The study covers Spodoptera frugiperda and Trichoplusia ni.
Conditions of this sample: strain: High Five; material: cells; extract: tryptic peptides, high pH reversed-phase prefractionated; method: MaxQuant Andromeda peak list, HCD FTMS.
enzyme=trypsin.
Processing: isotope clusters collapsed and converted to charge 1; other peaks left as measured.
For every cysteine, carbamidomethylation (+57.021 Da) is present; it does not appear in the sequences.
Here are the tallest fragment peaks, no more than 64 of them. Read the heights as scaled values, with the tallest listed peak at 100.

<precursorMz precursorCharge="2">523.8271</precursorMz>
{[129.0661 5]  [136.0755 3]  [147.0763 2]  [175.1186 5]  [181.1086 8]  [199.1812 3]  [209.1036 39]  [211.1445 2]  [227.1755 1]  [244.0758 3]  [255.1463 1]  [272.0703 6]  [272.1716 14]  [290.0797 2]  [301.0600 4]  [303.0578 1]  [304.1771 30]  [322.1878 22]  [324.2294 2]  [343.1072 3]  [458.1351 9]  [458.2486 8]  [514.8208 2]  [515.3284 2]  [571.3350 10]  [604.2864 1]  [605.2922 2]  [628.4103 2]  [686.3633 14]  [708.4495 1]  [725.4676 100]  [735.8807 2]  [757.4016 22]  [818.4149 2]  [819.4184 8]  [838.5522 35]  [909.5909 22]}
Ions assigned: y1 at 175.1186 | y5 at 515.3284 | y6 at 628.4103 | y7 at 725.4676 | y8 at 838.5522 | y9 at 909.5909 | b2 at 209.1036 | b3 at 322.1878 | b3-H2O at 304.1771 | a2 at 181.1086 | p-H2O++ at 514.8208 | internal II-CO at 199.1812 | internal IP at 211.1445 | internal II at 227.1755 | internal IPI at 324.2294
Rank 1: HAIPIIIGGR
Confidence: 99%
Precursor mass error: -0.0 ppm
Share of listed intensity explained: 69%
Bond coverage: 6 of 9
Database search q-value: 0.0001
Protein: RNA helicase (LOC113495046, A0A7E5VM76)
Organism: Trichoplusia ni
Measured neutral mass: 1045.640 Da
Residues the ladder does not order: I6-G9